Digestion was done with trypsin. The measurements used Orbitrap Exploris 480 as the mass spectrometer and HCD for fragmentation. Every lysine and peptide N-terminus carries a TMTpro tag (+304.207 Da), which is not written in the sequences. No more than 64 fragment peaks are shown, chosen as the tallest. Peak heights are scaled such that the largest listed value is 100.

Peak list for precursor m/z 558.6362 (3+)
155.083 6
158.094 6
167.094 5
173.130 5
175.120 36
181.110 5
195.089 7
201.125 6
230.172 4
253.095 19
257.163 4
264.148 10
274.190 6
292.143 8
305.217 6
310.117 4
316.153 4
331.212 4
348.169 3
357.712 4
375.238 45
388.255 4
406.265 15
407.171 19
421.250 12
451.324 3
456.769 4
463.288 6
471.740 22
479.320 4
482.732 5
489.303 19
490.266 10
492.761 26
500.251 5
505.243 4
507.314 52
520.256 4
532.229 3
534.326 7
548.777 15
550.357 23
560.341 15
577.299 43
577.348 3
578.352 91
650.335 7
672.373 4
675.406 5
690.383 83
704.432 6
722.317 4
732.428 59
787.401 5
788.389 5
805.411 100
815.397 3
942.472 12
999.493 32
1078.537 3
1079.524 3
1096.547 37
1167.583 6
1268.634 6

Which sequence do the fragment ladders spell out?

The precursor appears at m/z 558.6362 with charge 3+; its neutral mass is 1672.887 Da.

With water plus a proton (19.018) as the starting point, the y ladder from the C-terminus reads:
y1 175.120: +156.102 = R
y2 274.190: +99.070 = V
y3 375.238: +101.048 = T
y4 490.266: +115.028 = D
y5 577.299: +87.033 = S
y6 690.383: +113.084 = L/I
y7 805.411: +115.028 = D
y8 942.472: +137.061 = H
y9 999.493: +57.021 = G
y10 1096.547: +97.054 = P
y11 1167.583: +71.036 = A
y12 1268.634: +101.051 = T
From: last y ion; to: whole peptide (MH+); difference: 405.26 = T with the terminal +304.21

b ladder, starting at 1.007 for a proton, read from the N-terminus:
b1 406.265: +405.258 = T with the terminal +304.21
b2 507.314: +101.049 = T
b3 578.352: +71.038 = A
b4 675.406: +97.054 = P
b5 732.428: +57.022 = G

TTAPGHDLSDTVR matches; calculated mass 1672.871 Da. The mass differences alone cannot distinguish L from I.

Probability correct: 99%
Explained peaks: internal PG (155.083), y1-NH3 (158.094), internal GH-CO (167.094), internal LS-CO (173.130), y1 (175.120), internal GH (195.089), internal LS (201.125), internal HD (253.095), y2-NH3 (257.163), y2 (274.190), internal PGH (292.143), intact tag (305.217), internal GHD (310.117), internal DLS (316.153), y3 (375.238), b1 (406.265), internal PGHD (407.171), y8^2 (471.740), a2 (479.320), b2-H2O (489.303), y4 (490.266), b7^2 (492.761), y9^2 (500.251), b2 (507.314), internal PGHDL (520.256), y10^2 (548.777), a3 (550.357), b3-H2O (560.341), y5 (577.299), b3 (578.352), b10^2 (650.335), y6-H2O (672.373), b4 (675.406), y6 (690.383), a5 (704.432), b5 (732.428), y7-H2O (787.401), y7-NH3 (788.389), y7 (805.411), y8 (942.472), y9 (999.493), y10-H2O (1078.537), y10-NH3 (1079.524), y10 (1096.547), y11 (1167.583), y12 (1268.634)